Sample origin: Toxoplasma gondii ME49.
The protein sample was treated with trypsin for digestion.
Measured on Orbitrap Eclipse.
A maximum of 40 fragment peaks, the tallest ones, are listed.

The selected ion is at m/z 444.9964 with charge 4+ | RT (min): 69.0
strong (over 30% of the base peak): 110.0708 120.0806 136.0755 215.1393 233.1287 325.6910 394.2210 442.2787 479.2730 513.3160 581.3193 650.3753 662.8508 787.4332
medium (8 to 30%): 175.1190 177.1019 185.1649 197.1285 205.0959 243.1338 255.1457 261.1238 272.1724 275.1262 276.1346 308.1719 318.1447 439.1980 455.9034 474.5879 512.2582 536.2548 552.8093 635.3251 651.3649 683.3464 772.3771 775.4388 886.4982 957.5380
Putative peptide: ELLPYGFAVHHAGLPR, very strong, 99%
Mods: none
Formula: C84H125N23O20
Calculated mass: 1775.9471 Da
Explained intensity: 90%
Bonds covered: 13 of 15
From protein: Activating signal cointegrator 1 complex subunit 3 family 1 ASCC3L1, putative (TGME49_223390, S8G5E6)
Organism: Toxoplasma gondii
Labelled peaks: immonium H at 110.07, immonium F at 120.08, immonium Y at 136.08, y1 at 175.12, int GF-CO at 177.10, int GF at 205.10, a2 at 215.14, int PY-CO at 233.13, b2 at 243.13, y2-NH3 at 255.15, int PY at 261.12, y2 at 272.17, int HH at 275.13, int GFA at 276.13, int AVH at 308.17, int PYG at 318.14, y6^2+ at 325.69, y7^2+ at 394.22, int YGFA at 439.20, y4 at 442.28, y13^3+ at 474.59, y9^2+ at 479.27, y5 at 513.32, int PYGFA at 536.25, y10^2+ at 552.81, y11^2+ at 581.32, int PYGFAV at 635.33, y6 at 650.38, y12^2+ at 662.85, y7 at 787.43, y8 at 886.50, y9 at 957.54